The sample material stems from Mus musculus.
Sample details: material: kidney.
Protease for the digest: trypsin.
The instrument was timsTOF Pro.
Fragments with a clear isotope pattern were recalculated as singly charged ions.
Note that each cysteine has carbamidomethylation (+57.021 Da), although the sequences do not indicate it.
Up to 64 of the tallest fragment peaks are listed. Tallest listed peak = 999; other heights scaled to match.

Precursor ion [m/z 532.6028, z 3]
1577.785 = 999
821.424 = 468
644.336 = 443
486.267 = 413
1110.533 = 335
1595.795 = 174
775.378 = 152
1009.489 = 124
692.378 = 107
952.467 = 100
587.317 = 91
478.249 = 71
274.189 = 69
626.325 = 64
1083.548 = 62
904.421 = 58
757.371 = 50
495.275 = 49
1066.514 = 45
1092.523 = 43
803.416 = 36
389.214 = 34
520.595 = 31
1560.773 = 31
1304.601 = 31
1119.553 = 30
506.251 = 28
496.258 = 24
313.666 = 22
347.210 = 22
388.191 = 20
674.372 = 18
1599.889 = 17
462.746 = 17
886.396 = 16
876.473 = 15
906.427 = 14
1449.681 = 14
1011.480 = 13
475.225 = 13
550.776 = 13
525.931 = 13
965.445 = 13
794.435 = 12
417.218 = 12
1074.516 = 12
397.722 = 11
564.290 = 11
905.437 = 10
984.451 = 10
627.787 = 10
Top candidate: KFAMK[hydroxyisobutyryl]EMGTPDVR, probable, 90%
Modifications: hydroxyisobutyrylation on K5
Calculated mass: 1594.7847 Da
Mass error: +1.1 ppm
Share of listed intensity explained: 67%
Species: Mus musculus
Observed mass: 1594.787 Da
Residues whose order the peaks leave open: K1-A3, V12-R13
Ion assignments:
274.189,y2
313.666,y6-H2O²⁺
347.210,b3
388.191,y7²⁺
389.214,y3
417.218,int AMK[hydroxyisobutyryl]
475.225,int MK[hydroxyisobutyryl]E
478.249,b4
486.267,y4
550.776,y9-H2O²⁺
564.290,int FAMK[hydroxyisobutyryl]
587.317,y5
626.325,y6-H2O
644.336,y6
674.372,b5-H2O
692.378,b5
757.371,y7-H2O
775.378,y7
803.416,b6-H2O
821.424,b6
904.421,y8
952.467,b7
1009.489,b8
1092.523,b9-H2O
1110.533,b9
1304.601,b11-H2O
1449.681,y12-H2O
1595.795,precursor